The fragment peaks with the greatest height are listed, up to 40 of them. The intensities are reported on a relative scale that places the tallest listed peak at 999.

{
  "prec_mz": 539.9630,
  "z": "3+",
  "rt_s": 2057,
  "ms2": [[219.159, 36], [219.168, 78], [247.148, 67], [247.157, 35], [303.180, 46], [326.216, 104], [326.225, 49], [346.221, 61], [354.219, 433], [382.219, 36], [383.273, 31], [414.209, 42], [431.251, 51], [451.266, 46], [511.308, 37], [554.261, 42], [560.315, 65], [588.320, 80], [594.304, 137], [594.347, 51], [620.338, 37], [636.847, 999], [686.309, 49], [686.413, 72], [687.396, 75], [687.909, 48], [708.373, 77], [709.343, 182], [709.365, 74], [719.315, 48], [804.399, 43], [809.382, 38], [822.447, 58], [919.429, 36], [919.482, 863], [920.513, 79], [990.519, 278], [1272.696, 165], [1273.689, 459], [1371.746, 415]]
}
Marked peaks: 303.180: y3 +GAR; 594.304: y5 +YQ; 709.343: y6 +D; 919.482: y8 +PI; 990.519: y9 +A; 588.320: y11++ +GK; 1272.696: y12 +P; 636.847: y12++; 1371.746: y13 +V; 247.148: b2 +VF; 346.221: b3 +V; 414.209: y4-NH3; 804.399: y7-H2O; 354.219: internal PGKA
Peptide call: VFVPGKAPIDYQGAR
ID confidence: 90%
Elemental formula: C75H116N20O20; Monoisotopic mass: 1616.8675 Da; Precursor mass error: -0.2 ppm; Matched intensity: 68%; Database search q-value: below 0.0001; Protein's organism: Arabidopsis thaliana

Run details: Sample: Arabidopsis thaliana. Sample conditions: material: seedlings; time: 10 days; extract: anti-GFP immunoprecipitation. Protease used: trypsin. Data were collected with CID fragmentation on timsTOF Pro.